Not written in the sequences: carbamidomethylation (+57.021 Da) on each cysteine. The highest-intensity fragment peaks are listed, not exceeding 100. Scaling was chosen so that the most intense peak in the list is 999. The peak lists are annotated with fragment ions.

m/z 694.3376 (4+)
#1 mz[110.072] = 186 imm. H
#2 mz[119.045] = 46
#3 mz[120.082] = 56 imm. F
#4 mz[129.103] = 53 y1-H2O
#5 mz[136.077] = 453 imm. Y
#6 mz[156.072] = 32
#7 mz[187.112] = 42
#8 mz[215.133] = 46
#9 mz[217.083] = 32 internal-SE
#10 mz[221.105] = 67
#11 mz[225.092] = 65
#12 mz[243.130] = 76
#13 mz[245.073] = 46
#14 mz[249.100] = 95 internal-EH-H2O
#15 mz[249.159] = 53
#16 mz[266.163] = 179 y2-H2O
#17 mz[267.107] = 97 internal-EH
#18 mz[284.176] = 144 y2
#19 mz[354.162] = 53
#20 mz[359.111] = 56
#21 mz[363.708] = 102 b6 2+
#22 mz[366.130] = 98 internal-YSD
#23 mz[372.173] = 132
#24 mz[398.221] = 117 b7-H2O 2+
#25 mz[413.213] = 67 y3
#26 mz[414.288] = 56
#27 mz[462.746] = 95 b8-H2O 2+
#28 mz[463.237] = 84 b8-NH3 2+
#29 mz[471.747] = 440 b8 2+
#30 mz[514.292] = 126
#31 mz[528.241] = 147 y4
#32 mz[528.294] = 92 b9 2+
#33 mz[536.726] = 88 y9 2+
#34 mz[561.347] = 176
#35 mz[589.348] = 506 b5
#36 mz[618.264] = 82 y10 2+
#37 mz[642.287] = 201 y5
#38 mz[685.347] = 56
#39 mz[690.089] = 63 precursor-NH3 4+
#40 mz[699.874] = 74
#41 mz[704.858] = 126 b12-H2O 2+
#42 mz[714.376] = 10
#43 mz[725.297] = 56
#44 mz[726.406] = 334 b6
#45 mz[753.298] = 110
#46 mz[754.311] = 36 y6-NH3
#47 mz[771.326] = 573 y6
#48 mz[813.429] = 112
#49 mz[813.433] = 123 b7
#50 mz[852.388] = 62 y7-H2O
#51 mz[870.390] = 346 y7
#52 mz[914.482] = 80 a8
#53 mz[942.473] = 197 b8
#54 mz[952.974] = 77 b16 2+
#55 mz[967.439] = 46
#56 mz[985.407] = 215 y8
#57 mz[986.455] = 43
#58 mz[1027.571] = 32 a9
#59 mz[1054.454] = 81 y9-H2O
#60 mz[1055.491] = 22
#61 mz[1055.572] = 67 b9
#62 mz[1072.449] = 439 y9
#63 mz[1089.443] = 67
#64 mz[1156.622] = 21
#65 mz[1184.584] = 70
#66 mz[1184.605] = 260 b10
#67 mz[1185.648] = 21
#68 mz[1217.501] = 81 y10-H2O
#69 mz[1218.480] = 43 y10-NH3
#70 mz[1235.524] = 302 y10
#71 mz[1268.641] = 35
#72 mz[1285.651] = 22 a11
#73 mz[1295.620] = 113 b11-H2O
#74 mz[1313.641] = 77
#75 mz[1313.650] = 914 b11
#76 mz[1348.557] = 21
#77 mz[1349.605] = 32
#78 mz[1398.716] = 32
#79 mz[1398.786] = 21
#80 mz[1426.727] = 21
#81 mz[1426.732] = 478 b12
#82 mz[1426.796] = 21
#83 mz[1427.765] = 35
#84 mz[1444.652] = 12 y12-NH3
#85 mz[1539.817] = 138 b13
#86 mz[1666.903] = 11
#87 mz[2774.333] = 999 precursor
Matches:
1. RLTAFHSEIEELLYSDVENDEHK - confident
Mass error: +0.6 ppm; Intensity explained: 82%; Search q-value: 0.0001; Order not shown by the fragments: R1-F5, H22-K23

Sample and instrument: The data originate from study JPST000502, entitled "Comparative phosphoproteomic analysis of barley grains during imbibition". Experimental condition: organism: Hordeum vulgare; strain: Golden Promise; material: embryo; extract: phosphopeptide enrichment (HAMMOC, titania). enzyme=trypsin. Instrument for these spectra: TripleTOF 5600.